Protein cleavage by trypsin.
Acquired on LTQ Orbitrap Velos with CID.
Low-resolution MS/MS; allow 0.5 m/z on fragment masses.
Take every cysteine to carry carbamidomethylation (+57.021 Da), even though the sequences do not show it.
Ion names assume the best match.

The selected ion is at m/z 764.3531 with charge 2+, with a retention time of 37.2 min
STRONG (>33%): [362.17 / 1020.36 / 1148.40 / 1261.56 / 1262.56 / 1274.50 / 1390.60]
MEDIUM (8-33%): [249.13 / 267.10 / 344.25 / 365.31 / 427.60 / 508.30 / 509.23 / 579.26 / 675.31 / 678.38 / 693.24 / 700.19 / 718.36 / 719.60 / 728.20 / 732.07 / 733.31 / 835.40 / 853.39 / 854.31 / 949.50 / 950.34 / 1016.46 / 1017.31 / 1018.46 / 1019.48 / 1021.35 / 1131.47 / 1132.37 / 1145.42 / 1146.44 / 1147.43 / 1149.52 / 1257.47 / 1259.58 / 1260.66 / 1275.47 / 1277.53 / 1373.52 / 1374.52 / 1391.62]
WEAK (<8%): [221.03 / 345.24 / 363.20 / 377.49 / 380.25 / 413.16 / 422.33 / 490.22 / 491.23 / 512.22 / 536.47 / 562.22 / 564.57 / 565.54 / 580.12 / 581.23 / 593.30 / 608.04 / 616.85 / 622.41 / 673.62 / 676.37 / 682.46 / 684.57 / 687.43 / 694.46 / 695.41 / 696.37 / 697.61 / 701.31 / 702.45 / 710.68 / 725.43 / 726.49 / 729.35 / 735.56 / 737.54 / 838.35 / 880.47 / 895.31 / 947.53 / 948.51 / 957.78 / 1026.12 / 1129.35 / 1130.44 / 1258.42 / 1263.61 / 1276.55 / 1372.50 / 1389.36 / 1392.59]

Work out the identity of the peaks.
ion	m/z
y4	512.22
y5	675.31
y6	835.40
y7	949.50
y8	1020.36
y9	1148.40
y10	1261.56
y11	1390.60
b2	267.10
b3	380.25
b4	508.30
b5	579.26
b6	693.24
b7	853.39
b8	1016.46
b9	1145.42
b10	1274.50
b11	1373.52
y9-H2O	1130.44
y9-NH3	1131.47
y11-H2O	1372.50
b2-H2O	249.13
b3-H2O	362.17
b4-H2O	490.22
b5-NH3	562.22
b10-NH3	1257.47
b3-H2O isotope	363.20
y7 isotope	950.34
b8 isotope	1017.31
y8 isotope	1021.35
y9-NH3 isotope	1132.37
y9 isotope	1149.52
b10-NH3 isotope	1258.42
y10 isotope	1262.56
b10 isotope	1275.47
b11 isotope	1374.52
y11 isotope	1391.62

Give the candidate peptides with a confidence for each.
HELQANCYEEVK(+8) (prob. 99%)

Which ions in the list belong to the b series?
b2, b3, b4, b5, b6, b7, b8, b9, b10 and b11.